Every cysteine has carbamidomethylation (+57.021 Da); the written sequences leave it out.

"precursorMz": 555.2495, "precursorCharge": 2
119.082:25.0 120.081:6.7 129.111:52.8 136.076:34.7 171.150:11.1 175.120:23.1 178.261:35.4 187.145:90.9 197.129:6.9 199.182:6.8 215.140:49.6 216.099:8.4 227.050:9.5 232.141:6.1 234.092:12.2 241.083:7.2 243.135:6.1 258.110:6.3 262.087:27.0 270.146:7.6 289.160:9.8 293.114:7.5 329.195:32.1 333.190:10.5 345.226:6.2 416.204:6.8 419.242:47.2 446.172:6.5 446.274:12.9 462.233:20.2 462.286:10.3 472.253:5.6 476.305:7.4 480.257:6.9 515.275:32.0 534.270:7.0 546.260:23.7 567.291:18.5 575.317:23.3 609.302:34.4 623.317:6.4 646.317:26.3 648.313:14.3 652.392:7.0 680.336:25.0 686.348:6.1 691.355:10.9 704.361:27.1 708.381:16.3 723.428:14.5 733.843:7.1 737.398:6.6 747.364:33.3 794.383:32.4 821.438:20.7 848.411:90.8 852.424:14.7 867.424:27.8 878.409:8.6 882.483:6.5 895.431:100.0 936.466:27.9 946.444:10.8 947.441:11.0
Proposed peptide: TCTTMWPGR
Match probability: 99%
Calculated monoisotopic mass: 1108.4794 Da
Mass error: +4.6 ppm
Bonds covered: 7 of 8
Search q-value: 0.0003
Source protein: 4-hydroxyproline 2-epimerase (RHE_CH00452, Q2KD13)
Protein positions: 241-249
Taxon: Rhizobium etli
Peak annotations:
- y1+, 175.120
- y2+, 232.141
- a2+, 234.092
- b2+, 262.087
- y3+, 329.195
- b4-H2O+, 446.172
- y4+, 515.275
- y5+, 646.317
- y6+, 747.364
- y7+, 848.411

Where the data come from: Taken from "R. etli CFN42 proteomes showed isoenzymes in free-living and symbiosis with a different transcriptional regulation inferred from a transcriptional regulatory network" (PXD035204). Origin (species): Rhizobium etli CFN 42. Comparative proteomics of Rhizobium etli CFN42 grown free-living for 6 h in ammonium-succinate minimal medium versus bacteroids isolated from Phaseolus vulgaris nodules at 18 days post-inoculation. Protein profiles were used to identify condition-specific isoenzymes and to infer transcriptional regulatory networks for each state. enzyme=trypsin. For these measurements the instrument was LTQ and fragmentation was done by HCD.